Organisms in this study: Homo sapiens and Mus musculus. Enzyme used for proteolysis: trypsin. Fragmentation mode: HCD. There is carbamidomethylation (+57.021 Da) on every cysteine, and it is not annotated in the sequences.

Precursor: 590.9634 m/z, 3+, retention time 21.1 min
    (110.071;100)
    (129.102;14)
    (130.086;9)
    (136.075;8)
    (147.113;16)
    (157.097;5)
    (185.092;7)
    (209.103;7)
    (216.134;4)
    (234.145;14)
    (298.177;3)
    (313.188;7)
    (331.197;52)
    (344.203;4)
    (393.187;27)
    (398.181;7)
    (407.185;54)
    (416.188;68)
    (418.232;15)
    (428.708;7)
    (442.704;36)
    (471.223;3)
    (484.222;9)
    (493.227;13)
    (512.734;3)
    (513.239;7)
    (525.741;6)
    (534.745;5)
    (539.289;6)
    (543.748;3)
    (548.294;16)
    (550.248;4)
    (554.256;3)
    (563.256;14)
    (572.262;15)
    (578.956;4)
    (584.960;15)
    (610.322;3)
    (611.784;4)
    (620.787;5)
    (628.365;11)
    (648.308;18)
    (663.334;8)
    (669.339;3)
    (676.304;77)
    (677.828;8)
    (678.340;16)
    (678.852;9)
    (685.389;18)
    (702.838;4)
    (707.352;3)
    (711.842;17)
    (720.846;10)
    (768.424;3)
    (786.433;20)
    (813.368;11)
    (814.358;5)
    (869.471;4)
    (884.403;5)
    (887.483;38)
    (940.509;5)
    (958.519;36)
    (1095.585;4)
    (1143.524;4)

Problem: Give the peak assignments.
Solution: 147.113: y1, 234.145: y2, 331.197: y3, 418.232: y4, 628.365: y6, 685.389: y7, 786.433: y8, 887.483: y9, 958.519: y10, 1095.585: y11, 548.294: y11^2, 416.188: b4, 513.239: b5, 676.304: b6, 813.368: b7, 407.185: b7^2, 884.403: b8, 442.704: b8^2, 493.227: b9^2, 543.748: b10^2, 1143.524: b11, 572.262: b11^2, 620.787: b12^2, 720.846: b14^2, 129.102: y1-H2O, 130.086: y1-NH3, 216.134: y2-H2O, 313.188: y3-H2O, 157.097: y3-H2O^2, 768.424: y8-H2O, 869.471: y9-H2O, 940.509: y10-H2O, 539.289: y11-H2O^2, 669.339: y13-H2O^2, 398.181: b4-H2O, 484.222: b9-H2O^2, 534.745: b10-H2O^2, 563.256: b11-H2O^2, 611.784: b12-H2O^2, 711.842: b14-H2O^2, 648.308: a6, 584.960: precursor-H2O^3, 185.092: internal SP, 209.103: internal HA, 298.177: internal PLS, 110.071: imm(H), 136.075: imm(Y)

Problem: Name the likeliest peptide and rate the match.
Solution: GRSDPYHATTGPLSPSK
Posterior probability: 0.99

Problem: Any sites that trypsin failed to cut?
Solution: The missed-cleavage count is 1, with no cut after R2.

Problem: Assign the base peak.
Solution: It is imm(H) at m/z 110.071: the immonium ion of histidine.

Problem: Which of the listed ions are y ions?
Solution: y1, y2, y3, y4, y6, y7, y8, y9, y10 and y11.